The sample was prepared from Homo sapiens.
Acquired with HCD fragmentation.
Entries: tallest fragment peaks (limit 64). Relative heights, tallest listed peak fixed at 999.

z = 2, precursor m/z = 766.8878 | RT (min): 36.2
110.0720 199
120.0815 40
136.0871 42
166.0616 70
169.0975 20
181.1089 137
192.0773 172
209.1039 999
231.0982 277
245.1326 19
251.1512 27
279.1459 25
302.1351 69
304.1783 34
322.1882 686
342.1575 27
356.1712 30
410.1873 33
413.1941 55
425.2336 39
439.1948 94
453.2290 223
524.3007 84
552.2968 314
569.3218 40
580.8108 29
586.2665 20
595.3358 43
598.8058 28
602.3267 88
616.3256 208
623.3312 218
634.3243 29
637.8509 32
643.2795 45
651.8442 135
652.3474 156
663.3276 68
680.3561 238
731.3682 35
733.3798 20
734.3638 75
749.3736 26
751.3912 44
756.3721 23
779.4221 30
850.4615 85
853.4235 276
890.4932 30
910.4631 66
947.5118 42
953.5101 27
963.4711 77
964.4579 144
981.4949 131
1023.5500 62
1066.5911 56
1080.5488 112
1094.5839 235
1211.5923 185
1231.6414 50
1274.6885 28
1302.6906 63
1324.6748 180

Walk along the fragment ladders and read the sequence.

For precursor m/z 766.8878 and charge 2+: neutral mass 1531.761 Da.

y series, C-terminal end first, starting from the mass of water plus a proton (19.018):
y2 231.0982: +212.0804 = a gap, perhaps D + P
y3 302.1351: +71.0369 = A
y4 439.1948: +137.0597 = H
y5 586.2665: +147.0717 = F
y6 643.2795: +57.0130 = G
y7 756.3721: +113.0926 = L/I
y8 853.4235: +97.0514 = P
y10 1080.5488: +227.1253 = a gap, perhaps A + R, or L/I + N, or Q + V
y11 1211.5923: +131.0435 = M
y12 1324.6748: +113.0825 = L/I
Gap between the last y ion and the whole peptide (MH+): 208.09 = a gap, perhaps A + H

From the N-terminus, the b series, with one proton (1.007) as its origin:
b2 209.1039: +208.0966 = a gap, perhaps A + H
b3 322.1882: +113.0843 = L/I
b4 453.2290: +131.0408 = M
b5 552.2968: +99.0678 = V
b6 680.3561: +128.0593 = Q
b8 890.4932: +210.1371 = a gap, perhaps L/I + P
b9 947.5118: +57.0186 = G
b10 1094.5839: +147.0721 = F
b11 1231.6414: +137.0575 = H
b12 1302.6906: +71.0492 = A
Mass difference, last b ion to MH+ minus H2O: 212.07 = a gap, perhaps D + P

Sequence with mass gaps: [208.0966]LMVQPLGFHA[212.0804]. L is written for L/I.

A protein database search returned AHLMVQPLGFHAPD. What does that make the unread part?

AH accounts for the 208.0966 gap (calc. 208.096).
PD accounts for the 212.0804 gap (calc. 212.080).
Peptide mass: 1531.761 Da (calculated).

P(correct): 99%
Fragment matches: 110.0720 (imm. H); 120.0815 (imm. F); 169.0975 (int(AP)); 181.1089 (a2); 209.1039 (b2); 231.0982 (y2); 245.1326 (int(LM)); 251.1512 (int(HL)); 302.1351 (y3); 304.1783 (b3-H2O); 322.1882 (b3); 342.1575 (int(GFH)); 356.1712 (int(FHA)); 413.1941 (int(GFHA)); 425.2336 (a4); 439.1948 (y4); 453.2290 (b4); 524.3007 (a5); 552.2968 (b5); 586.2665 (y5); 616.3256 (b11^2); 623.3312 (int(PLGFHA)); 643.2795 (y6); 651.8442 (b12^2); 652.3474 (b12^2 iso1); 663.3276 (b6-NH3); 680.3561 (b6); 731.3682 (y13^2); 756.3721 (y7); 853.4235 (y8); 890.4932 (b8); 947.5118 (b9); 963.4711 (y9-H2O); 964.4579 (y9-NH3); 1066.5911 (a10); 1080.5488 (y10); 1094.5839 (b10); 1211.5923 (y11); 1231.6414 (b11); 1274.6885 (a12); 1302.6906 (b12); 1324.6748 (y12)